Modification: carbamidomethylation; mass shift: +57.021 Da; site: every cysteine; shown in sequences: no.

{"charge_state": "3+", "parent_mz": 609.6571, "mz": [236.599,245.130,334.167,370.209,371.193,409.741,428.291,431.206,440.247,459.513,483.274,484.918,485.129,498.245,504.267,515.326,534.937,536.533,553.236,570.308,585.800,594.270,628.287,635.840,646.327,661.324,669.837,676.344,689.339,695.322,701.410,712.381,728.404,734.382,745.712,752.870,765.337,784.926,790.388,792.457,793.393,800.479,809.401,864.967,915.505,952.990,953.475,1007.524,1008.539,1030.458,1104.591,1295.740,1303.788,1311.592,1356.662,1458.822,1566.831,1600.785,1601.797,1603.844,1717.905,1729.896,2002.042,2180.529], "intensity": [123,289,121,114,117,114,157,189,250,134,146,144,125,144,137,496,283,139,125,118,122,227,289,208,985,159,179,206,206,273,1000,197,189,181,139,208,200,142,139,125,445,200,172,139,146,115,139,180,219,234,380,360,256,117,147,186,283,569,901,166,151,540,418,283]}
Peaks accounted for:
y(5)	646.327
y(6)	793.393
y(8)	1007.524
y(8)^2	504.267
y(9)^2	585.800
y(10)	1356.662
y(12)	1600.785
y(10)-H2O^2	669.837
y(12) M+1	1601.797
Top candidate: LLPFWYTLFYQAHK
Confidence: 0.99
Alternative assignments: none found
Modified residues: none; Chemical formula: C94H127N19O19; Calculated mass: 1825.9556 Da; Error: -3.3 ppm; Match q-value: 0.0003; Source protein: Neutral alpha-glucosidase AB (Ganab, Q8BHN3); Protein positions: 707-720; Species: Mus musculus; Peptide ends: one end was not made by the enzyme

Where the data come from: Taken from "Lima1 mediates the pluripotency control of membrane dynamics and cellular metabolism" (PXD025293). Organism of origin: Mus musculus. Recorded for this sample: treatment: proximity-dependent biotinylation of Lima1 interactors; extract: anti-biotin antibody enrichment of biotinylated peptides. The protease here was trypsin. Mass spectrometer used: timsTOF Pro. Peaks come from MaxQuant's processed lists, in which most multiply charged fragments are given as 1+.